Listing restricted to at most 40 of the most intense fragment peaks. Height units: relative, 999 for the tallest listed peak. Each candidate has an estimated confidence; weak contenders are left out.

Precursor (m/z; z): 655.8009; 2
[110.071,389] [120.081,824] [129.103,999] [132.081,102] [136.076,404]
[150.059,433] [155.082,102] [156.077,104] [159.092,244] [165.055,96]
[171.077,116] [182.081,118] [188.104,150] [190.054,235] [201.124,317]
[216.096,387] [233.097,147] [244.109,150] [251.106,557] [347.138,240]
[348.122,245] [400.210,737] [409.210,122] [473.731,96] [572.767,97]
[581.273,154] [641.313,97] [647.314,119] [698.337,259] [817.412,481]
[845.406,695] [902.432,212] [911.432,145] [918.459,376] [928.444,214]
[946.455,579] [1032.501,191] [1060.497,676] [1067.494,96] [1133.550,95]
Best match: GWRPGSGFTNTM 0.99
PTMs: none | Calculated monoisotopic mass: 1309.5874 Da | Bond coverage: 8 of 11 | From protein: Pyruvate kinase PKM (PKM, P14618) | Location: 514-525
Fragment matches:
imm F: 120.081
b3: 400.210
b8: 845.406
b10: 1060.497
b9: 946.455
y2: 251.106
a8: 817.412
y1: 150.059
a9: 918.459
b7: 698.337
y3-NH3: 348.122
imm W: 159.092
y3-H2O: 347.138
b9-H2O: 928.444
a10: 1032.501
b11++: 581.273
b2: 244.109
y2-H2O: 233.097
internal PG: 155.082
b11-NH3++: 572.767
b6: 641.313
b9++: 473.731
y10: 1067.494

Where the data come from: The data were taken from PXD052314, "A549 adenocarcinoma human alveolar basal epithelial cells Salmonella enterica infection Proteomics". Species in the dataset: Escherichia coli and Homo sapiens. No enzymatic digestion preceded the measurement of these peptides. Tandem mass spectra were obtained on Orbitrap Exploris 480 by means of HCD fragmentation.